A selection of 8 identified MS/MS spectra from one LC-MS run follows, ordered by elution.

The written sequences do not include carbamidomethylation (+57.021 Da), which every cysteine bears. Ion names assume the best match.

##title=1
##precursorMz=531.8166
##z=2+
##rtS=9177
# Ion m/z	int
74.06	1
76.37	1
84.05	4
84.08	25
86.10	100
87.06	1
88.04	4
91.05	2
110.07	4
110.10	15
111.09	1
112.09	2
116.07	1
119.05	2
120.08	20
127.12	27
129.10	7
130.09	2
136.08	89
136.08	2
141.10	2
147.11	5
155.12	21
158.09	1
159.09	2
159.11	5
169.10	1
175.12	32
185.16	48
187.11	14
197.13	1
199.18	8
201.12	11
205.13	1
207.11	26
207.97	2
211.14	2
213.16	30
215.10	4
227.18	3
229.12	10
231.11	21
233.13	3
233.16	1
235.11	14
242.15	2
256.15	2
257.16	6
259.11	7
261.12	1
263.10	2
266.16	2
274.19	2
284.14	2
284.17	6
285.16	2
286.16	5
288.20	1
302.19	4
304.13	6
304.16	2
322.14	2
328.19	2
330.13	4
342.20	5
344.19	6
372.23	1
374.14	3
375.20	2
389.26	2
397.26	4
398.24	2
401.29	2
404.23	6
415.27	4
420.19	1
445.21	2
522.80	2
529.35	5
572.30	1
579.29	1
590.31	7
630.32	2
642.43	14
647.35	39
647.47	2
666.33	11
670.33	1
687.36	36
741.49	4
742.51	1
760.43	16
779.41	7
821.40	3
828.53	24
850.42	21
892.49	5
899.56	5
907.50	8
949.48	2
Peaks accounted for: y1 +R 175.12, y2 +L 288.20, y3 +L 401.29, y4 +Q 529.35, y5 +L 642.43, y6 +V 741.49, y7 +S 828.53, y8 +A 899.56, b2 +YA 235.11, b3 +S 322.14, y1-NH3 158.09, b3-H2O 304.13, a2 207.11, imm Q-NH3 84.05, imm L/I 86.10, imm R-NH3 112.09, imm Y 136.08
Hits:
* YASVLQLLR	0.99
Monoisotopic mass: 1061.6233 Da | Precursor error: -4.4 ppm | From protein: N-sulfoglucosamine sulfohydrolase (SGSH, H0YY18) | Species: Taeniopygia guttata | Neutral mass: 1061.619 Da

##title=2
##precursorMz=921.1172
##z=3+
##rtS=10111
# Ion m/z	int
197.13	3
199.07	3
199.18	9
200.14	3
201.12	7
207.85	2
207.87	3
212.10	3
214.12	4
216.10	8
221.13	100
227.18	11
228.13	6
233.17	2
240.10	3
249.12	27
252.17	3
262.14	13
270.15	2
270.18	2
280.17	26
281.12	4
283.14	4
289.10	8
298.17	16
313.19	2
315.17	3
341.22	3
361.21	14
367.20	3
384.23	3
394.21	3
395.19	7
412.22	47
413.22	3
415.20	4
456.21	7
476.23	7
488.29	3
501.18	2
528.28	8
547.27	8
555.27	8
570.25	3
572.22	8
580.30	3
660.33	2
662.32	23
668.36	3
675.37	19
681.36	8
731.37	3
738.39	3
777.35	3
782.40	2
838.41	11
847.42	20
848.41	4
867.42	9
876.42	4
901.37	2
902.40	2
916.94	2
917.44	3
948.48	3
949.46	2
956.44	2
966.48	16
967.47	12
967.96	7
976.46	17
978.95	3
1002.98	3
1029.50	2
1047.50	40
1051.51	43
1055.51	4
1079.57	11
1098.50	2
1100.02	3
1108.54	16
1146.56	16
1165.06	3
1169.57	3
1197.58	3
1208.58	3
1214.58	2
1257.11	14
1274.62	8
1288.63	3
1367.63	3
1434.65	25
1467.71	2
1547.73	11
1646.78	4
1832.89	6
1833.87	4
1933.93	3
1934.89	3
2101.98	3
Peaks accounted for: y2 +DK 262.14, y3 +V 361.21, y4 +D 476.23, y5 +A 547.27, y6 +K 675.37, y8 +GD 847.42, y9 +E 976.46, y10 +A 1047.50, y11 +V 1146.56, y12 +Q 1274.62, y13 +C 1434.65, y14 +I 1547.73, y15 +V 1646.78, y17 +GE 1832.89, y17^2+ 916.94, y18 +T 1933.93, y18^2+ 967.47, y19^2+ +A 1002.98, y20 +P 2101.98, y20^2+ 1051.51, y21^2+ +N 1108.54, y22^2+ +I 1165.06, y23^2+ +S 1208.58, y24^2+ +P 1257.11, y24^3+ 838.41, b2 +TF 249.12, b6 660.33, b12 1214.58, y10-H2O 1029.50, y21-NH3^2+ 1100.02, b4-H2O 415.20, b5-H2O 528.28, b11-NH3 1098.50, b12-NH3 1197.58, a2 221.13, KA internal 200.14, SI internal 201.12, NP internal 212.10, IN internal 228.13, PAT internal 270.15, PSI-H2O internal 280.17, NPA internal 283.14, CQ internal 289.10, PSI internal 298.17, SIN internal 315.17, PSIN internal 412.22, PATGE internal 456.21, PATGEV internal 555.27, y17^2+ isotope 917.44
Hits:
* TFPSINPATGEVICQVAEGDKADVDK	0.99
Monoisotopic mass: 2760.3276 Da | Precursor error: +0.8 ppm | From protein: aldehyde dehydrogenase (NAD(+)) (ALDH2, A0A674GIA8) | Species: Taeniopygia guttata | Neutral mass: 2760.330 Da

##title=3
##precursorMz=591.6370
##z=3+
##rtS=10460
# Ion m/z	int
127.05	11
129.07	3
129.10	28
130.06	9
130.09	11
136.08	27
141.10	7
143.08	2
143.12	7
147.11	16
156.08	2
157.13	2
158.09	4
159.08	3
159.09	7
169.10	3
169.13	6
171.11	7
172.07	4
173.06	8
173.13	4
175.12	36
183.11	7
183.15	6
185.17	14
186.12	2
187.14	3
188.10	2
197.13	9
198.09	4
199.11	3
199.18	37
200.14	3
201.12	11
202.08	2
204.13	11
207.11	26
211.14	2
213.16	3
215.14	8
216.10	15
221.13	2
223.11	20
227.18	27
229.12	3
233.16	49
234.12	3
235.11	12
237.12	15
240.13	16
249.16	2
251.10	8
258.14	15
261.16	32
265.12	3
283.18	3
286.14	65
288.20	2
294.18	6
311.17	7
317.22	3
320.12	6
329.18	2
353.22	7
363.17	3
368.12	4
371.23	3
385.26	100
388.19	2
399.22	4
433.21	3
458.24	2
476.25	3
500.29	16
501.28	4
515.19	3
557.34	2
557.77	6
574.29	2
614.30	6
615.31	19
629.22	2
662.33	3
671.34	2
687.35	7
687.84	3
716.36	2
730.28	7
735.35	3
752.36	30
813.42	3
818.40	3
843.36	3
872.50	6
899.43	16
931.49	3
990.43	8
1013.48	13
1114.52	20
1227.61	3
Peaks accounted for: y1 +R 175.12, y2 +I 288.20, y3 +P 385.26, y4 +D 500.29, y5 +D 615.31, y6 +H 752.36, y7 +F 899.43, y8 +N 1013.48, y9 +T 1114.52, y9^2+ 557.77, y10 +L 1227.61, y10^2+ 614.30, y11^2+ +F 687.84, b2 +GD 173.06, b3 +L 286.14, b4 +L 399.22, y1-NH3 158.09, a3 258.14, a4 371.23, LTN-H2O internal 311.17, LTN internal 329.18, TNF internal 363.17, HDD internal 368.12, FHDD internal 515.19
Hits:
* GDLLFLTNFHDDPIR	0.99
Monoisotopic mass: 1771.8893 Da | Precursor error: -0.1 ppm | Neutral mass: 1771.889 Da

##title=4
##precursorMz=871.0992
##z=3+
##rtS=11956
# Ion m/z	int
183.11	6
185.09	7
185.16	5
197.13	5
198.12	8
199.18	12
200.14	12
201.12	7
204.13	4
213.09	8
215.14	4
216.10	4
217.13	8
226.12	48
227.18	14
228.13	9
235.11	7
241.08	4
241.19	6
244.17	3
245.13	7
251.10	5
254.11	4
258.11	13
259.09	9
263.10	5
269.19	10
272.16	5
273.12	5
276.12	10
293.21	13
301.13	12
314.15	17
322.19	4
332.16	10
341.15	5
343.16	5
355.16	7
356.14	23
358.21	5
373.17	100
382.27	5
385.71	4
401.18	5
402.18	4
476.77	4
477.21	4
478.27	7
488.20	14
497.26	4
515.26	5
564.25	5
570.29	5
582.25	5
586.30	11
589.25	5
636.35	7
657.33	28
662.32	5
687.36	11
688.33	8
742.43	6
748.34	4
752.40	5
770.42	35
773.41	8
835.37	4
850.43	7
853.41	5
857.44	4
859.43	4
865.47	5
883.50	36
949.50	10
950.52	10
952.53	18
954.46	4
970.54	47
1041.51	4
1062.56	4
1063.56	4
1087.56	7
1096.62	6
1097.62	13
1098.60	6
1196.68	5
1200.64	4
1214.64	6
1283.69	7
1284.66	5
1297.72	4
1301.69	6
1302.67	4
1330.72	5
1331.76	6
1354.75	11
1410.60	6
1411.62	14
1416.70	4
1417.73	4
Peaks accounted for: y2 +QE 276.12, y3 +P 373.17, y4 +D 488.20, y5 +T 589.25, b2 +HY 301.13, b3 +T 402.18, b4 +I 515.26, b5 +A 586.30, b6 +A 657.33, b7 +L 770.42, b7^2+ 385.71, b8 +L 883.50, b9 +S 970.54, b11 +PF 1214.64, b12 +S 1301.69, b20^2+ 1062.56, y2-H2O 258.11, y2-NH3 259.09, y3-H2O 355.16, y3-NH3 356.14, b4-H2O 497.26, b7-H2O 752.40, b9-H2O 952.53, b9-H2O^2+ 476.77, b12-H2O 1283.69, a7 742.43, LS-H2O internal 183.11, SP internal 185.09, TI-H2O internal 197.13, PQ-CO internal 198.12, LL-CO internal 199.18, LS internal 201.12, DP internal 213.09, TI internal 215.14, PF-CO internal 217.13, PQ internal 226.12, LL internal 227.18, FS internal 235.11, PF internal 245.13, SY internal 251.10, TAV internal 272.16, SPF-H2O internal 314.15, SPF internal 332.16, DPQ internal 341.15, PFSYS internal 582.25
Hits:
* HYTIAALLSPFSYSTTAVVTDPQE	0.99
Monoisotopic mass: 2610.2853 Da | Precursor error: -3.7 ppm | Neutral mass: 2610.276 Da

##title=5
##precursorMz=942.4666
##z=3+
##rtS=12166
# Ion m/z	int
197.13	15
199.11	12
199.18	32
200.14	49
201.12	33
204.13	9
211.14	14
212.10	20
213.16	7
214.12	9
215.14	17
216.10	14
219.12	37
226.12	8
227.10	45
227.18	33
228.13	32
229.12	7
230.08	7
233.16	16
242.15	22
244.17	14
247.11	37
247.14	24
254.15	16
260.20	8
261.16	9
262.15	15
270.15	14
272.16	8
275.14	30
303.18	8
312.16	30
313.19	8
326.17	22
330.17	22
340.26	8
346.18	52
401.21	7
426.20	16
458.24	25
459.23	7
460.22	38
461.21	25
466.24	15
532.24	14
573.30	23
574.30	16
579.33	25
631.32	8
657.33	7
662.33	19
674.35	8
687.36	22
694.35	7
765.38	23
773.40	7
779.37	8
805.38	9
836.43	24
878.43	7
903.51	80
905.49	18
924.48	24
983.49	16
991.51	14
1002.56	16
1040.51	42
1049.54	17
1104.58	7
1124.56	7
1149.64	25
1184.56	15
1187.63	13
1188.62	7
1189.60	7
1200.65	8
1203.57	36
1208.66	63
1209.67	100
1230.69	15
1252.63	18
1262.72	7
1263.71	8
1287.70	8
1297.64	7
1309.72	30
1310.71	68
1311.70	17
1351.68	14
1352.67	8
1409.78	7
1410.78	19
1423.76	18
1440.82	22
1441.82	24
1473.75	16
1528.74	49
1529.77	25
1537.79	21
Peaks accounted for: y2 +QR 303.18, y3 +Y 466.24, y4 +L 579.33, y5 +D 694.35, y6 +A 765.38, y7 +A 836.43, y8 +F 983.49, y9 +G 1040.51, y10 +Y 1203.57, y13 +PEV 1528.74, b2 +TV 201.12, b3 +A 272.16, b4 +E 401.21, b11 1184.56, b12 +L 1297.64, b3-H2O 254.15, a3 244.17
Hits:
* TVAEIMNPEAQLPEVYGFAADLYQR	0.98
Monoisotopic mass: 2824.3742 Da | Precursor error: +1.3 ppm | From protein: IQ motif containing GTPase activating protein 1 (IQGAP1, H0ZJI3) | Species: Taeniopygia guttata | Neutral mass: 2824.378 Da

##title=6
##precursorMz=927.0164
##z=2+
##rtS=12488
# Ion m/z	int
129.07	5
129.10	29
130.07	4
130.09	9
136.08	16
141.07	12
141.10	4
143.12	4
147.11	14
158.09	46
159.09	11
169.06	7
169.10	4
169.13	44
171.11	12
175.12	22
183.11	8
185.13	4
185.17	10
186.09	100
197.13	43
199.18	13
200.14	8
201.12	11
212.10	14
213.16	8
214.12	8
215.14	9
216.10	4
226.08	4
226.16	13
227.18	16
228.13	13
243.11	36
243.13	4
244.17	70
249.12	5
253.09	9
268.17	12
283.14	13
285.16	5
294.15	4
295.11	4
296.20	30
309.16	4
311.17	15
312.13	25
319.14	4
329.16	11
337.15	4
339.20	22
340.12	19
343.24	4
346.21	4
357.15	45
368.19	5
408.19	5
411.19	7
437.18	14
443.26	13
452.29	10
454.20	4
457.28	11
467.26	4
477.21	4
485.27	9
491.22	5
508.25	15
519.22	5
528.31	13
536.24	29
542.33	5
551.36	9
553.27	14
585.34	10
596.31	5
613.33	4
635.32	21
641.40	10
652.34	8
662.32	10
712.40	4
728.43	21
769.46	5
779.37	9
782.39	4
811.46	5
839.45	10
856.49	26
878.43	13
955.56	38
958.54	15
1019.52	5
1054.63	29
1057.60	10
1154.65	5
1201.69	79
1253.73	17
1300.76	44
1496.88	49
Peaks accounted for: y1 +K 147.11, y2 +P 244.17, y3 +V 343.24, y4 +N 457.28, y5 +A 528.31, y6 +L 641.40, y7 +S 728.43, y8 +Q 856.49, y9 +V 955.56, y10 +V 1054.63, y11 +F 1201.69, y12 +V 1300.76, y14 +PV 1496.88, b2 +NA 186.09, b3 +G 243.11, b4 +N 357.15, b5 +P 454.20, b6 +V 553.27, b7 +V 652.34, y1-H2O 129.10, y1-NH3 130.09, y2-H2O 226.16, y8-NH3 839.45, b2-NH3 169.06, b3-NH3 226.08, b4-NH3 340.12, b5-NH3 437.18, b6-NH3 536.24, b7-NH3 635.32, b8-NH3 782.39, a2 158.09, a4 329.16, AG internal 129.07, PV-CO internal 169.13, SL-H2O internal 183.11, LA internal 185.13, PV internal 197.13, VQ-CO internal 200.14, SL internal 201.12, NP internal 212.10, NV internal 214.12, QS internal 216.10, VQ internal 228.13, ANV internal 285.16, PVV internal 296.20, NPV internal 311.17, VVF internal 346.21, GNPV internal 368.19, PVVF internal 443.26, PVVFV internal 542.33
Hits:
* NAGNPVVFVVQSLANVPK	0.99
Monoisotopic mass: 1852.0207 Da | Precursor error: -1.3 ppm | From protein: PATJ crumbs cell polarity complex component (PATJ, A0A674HCQ6) | Species: Taeniopygia guttata | Neutral mass: 1852.018 Da

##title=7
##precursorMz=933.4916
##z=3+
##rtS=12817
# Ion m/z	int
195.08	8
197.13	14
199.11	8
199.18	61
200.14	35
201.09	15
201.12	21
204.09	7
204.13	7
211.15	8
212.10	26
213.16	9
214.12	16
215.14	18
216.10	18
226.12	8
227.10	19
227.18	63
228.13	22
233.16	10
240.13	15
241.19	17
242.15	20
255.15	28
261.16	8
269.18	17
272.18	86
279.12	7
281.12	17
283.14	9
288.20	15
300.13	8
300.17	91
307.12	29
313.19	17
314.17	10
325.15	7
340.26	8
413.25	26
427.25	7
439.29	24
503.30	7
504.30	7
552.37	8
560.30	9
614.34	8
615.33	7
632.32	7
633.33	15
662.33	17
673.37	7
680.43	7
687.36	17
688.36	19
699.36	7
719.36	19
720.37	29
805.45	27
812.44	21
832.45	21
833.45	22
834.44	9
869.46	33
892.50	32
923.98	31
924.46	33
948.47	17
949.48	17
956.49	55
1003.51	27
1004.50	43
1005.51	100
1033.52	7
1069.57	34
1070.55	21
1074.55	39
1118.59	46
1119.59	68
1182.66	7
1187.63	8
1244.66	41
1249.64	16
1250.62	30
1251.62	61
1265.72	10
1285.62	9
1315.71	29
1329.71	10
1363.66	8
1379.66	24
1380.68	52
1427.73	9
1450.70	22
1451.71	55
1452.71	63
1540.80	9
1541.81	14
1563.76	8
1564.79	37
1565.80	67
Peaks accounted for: y2 +LR 288.20, y7 869.46, y8 +S 956.49, y9 +I 1069.57, y10 +L 1182.66, y11 +F 1329.71, b2 +LI 227.18, b4 +AE 427.25, b7 +SAN 699.36, b8 +L 812.44, b12 1285.62, y7-CH4SO 805.45, y11-CH4SO 1265.72, b13-H2O 1380.68, b14-H2O 1451.71, b14-NH3 1452.71, a2 199.18, QLA internal 313.19, IAE internal 314.17
Hits:
* LIAESANLSEEQLAFLISGM[+15.9949]YTLLR	0.90
Monoisotopic mass: 2797.4572 Da | Precursor error: -1.5 ppm | From protein: COMM domain-containing protein 5 (COMMD5, H0YYK8) | Species: Taeniopygia guttata | Neutral mass: 2797.453 Da

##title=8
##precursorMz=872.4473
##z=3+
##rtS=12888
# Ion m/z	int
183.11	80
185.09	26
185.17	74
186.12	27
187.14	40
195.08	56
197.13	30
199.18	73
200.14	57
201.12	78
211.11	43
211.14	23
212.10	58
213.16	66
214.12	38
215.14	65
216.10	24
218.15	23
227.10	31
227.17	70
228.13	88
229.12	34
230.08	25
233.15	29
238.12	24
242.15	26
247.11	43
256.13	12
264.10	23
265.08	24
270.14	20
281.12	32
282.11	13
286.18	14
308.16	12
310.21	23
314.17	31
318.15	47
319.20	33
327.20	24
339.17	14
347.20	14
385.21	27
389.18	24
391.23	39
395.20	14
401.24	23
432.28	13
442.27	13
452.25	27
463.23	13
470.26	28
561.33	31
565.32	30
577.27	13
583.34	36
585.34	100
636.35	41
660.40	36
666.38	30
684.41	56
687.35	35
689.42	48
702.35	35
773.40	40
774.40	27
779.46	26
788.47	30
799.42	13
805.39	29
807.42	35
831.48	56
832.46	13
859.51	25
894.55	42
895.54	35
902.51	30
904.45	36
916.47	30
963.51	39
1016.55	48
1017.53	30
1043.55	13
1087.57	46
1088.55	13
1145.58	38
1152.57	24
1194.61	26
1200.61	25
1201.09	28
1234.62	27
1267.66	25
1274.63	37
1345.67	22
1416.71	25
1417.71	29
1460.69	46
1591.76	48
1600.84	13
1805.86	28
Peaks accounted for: y5 585.34, y6 +V 684.41, y7 +F 831.48, y8 +A 902.51, y9 +N 1016.55, y10 +E 1145.58, y11 +E 1274.63, y12 +A 1345.67, y13 +D 1460.69, y14 +M 1591.76, y16 +TI 1805.86, y22^2+ 1194.61, b2 +LN 228.13, b2-NH3 211.11, b3-NH3 308.16, b4-NH3 395.20, a2 200.14, PSA-H2O internal 238.12, PSA internal 256.13, ATL internal 286.18, PSATL internal 470.26, PSATLL internal 583.34
Hits:
* LNPSATLLTIMDAEENAFVSTHIK	0.99
Monoisotopic mass: 2614.3313 Da | Precursor error: -4.3 ppm | From protein: Lymphocyte antigen 75 (LY75, A0A674HB33) | Species: Taeniopygia guttata | Neutral mass: 2614.320 Da

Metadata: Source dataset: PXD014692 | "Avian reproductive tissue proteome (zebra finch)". Biological source: Taeniopygia guttata. Experimental condition: run type: fraction series; extract: RIPA buffer protein extract, SDS-PAGE in-gel tryptic digest. The proteins had been digested by trypsin. The instrument in this experiment was Q Exactive; ions were fragmented by HCD.